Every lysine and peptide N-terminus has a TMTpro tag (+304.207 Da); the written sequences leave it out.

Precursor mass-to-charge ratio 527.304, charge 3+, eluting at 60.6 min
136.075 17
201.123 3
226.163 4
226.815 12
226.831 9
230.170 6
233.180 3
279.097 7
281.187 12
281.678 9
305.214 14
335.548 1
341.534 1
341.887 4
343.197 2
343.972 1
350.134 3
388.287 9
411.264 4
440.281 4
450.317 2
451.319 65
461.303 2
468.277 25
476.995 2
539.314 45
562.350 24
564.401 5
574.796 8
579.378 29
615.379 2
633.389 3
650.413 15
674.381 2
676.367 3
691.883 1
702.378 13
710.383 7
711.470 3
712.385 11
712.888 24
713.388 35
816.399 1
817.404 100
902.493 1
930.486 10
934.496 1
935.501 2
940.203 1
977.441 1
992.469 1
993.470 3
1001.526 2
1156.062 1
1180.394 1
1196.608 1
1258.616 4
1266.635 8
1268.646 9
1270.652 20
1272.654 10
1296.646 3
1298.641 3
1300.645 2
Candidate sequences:
#1 YAYDLAQK	0.99
Elemental formula: C61[13C]14H116N12[15N]4O20 | Monoisotopic mass: 1578.8903 Da | Intensity explained: 61% | Backbone bonds with an ion: 7 of 7 | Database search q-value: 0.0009 | From protein: 3-isopropylmalate dehydrogenase (leuB, Q6MNJ0) | Position in protein: 152-159 | Protein's organism: Bdellovibrio bacteriovorus | Order not shown by the fragments: none
Assigned peaks: 136.08 imm(Y); 226.16 y1++; 279.10 YD internal; 281.68 y2-NH3++; 305.21 intact tag; 350.13 AYD internal; 440.28 a1; 451.32 y1; 468.28 b1; 539.31 b2; 562.35 y2-NH3; 579.38 y2; 633.39 y3-NH3; 650.41 y3; 674.38 a3; 702.38 b3; 817.40 b4; 902.49 a5; 930.49 b5; 1001.53 b6

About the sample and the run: In terms of species, the sample is from Bdellovibrio bacteriovorus HD100. The sample: strain: HD100 and K-12 MG1655; material: cell pellet; genotype: wild type; medium: Ca/HEPES buffer. Enzyme: trypsin. The experiment used Orbitrap Fusion Lumos as its mass spectrometer.